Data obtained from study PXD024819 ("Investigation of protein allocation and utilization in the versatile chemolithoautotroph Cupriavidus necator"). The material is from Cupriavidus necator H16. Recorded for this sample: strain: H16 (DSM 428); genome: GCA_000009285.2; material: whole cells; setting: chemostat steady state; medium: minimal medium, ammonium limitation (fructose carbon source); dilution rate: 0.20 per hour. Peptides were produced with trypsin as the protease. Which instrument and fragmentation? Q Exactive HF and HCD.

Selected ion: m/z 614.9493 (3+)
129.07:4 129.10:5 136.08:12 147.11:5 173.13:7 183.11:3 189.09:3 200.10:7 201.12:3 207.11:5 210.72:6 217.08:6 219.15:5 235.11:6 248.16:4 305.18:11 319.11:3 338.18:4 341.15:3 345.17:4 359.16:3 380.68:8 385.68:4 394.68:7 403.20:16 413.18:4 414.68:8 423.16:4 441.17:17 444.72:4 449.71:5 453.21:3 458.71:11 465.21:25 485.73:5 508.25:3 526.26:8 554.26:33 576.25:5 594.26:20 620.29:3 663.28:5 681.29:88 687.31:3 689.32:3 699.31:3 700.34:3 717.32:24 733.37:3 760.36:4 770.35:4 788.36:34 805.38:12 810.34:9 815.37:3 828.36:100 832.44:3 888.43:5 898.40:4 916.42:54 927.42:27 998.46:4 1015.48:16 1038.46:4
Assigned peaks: y1 +K = 147.11; y2 +T = 248.16; y3 +G = 305.18; y4 +C[Carbamidomethyl] = 465.21; y5 +E = 594.26; y6 +S = 681.29; y6^2 = 341.15; y7 +F = 828.36; y7^2 = 414.68; y8 +V = 927.42; b2 +TN[Deamidated] = 217.08; b4 +SH = 441.17; b5 +I = 554.26; b6 +Y = 717.32; b6^2 = 359.16; b7 +A = 788.36; b7^2 = 394.68; b8 +Q = 916.42; b8^2 = 458.71; b9 +V = 1015.48; b9^2 = 508.25; y1-18 = 129.10; y5-18 = 576.25; y6-18 = 663.28; y7-18 = 810.34; y9-17 = 1038.46; b4-18 = 423.16; b6-18 = 699.31; b7-18 = 770.35; b7-18^2 = 385.68; b8-18 = 898.40; b8-18^2 = 449.71; b9-17 = 998.46; a2 = 189.09; a4 = 413.18; a5 = 526.26; a6 = 689.32; a7 = 760.36; a8 = 888.43; internal-AQ = 200.10; internal-YA-28 = 207.11; internal-YA = 235.11; internal-C[Carbamidomethyl]GT = 319.11; internal-SHI = 338.18; internal-N[Deamidated]SHI = 453.21; imm Y = 136.08
Match: TN[Deamidated]SHIYAQVFSEC[Carbamidomethyl]GTK
Confidence: 95%
Precursor mass error: +0.4 ppm; Bonds covered: 13 of 15; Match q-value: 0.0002